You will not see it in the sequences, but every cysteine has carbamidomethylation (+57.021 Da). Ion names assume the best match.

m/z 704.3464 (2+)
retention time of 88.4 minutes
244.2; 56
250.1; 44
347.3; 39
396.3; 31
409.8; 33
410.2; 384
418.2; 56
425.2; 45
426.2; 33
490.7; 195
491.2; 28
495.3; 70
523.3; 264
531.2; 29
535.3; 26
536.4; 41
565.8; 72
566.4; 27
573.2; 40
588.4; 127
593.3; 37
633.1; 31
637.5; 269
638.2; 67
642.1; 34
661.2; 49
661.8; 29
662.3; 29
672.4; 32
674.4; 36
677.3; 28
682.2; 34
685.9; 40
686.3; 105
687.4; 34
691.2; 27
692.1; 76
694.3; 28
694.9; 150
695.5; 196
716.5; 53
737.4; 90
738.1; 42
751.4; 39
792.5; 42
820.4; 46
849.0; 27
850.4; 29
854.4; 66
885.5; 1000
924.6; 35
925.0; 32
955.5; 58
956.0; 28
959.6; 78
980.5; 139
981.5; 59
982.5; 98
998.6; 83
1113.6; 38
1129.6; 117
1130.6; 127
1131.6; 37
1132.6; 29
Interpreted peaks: 347.3: y3, 410.2: b3, 490.7: y10-H2O²⁺, 495.3: a4, 523.3: b4, 588.4: y6, 695.5: precursor-H2O²⁺, 820.4: b7, 885.5: y9, 980.5: y10-H2O, 998.6: y10
Call: DFM[Oxidation]IPAEGLAATR (0.99)
Error: -5.8 ppm | Intensity explained: 47% | Cleavages seen: 4 of 12 | Protein match: Cellulase (AB1Y20_019699, A0AB34JRP6) | Residues: 104-116 | Measured neutral mass: 1406.678 Da

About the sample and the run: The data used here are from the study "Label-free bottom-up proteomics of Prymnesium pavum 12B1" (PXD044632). The analysed material came from Prymnesium parvum. Recorded for this sample: strain: 12B1; material: lyophilized cell pellet; extract: tryptic peptides (urea/SDS lysate). Proteins were proteolysed with trypsin. Which instrument and fragmentation? Orbitrap Fusion and CID. Expect fragment mass errors of up to 0.5 m/z.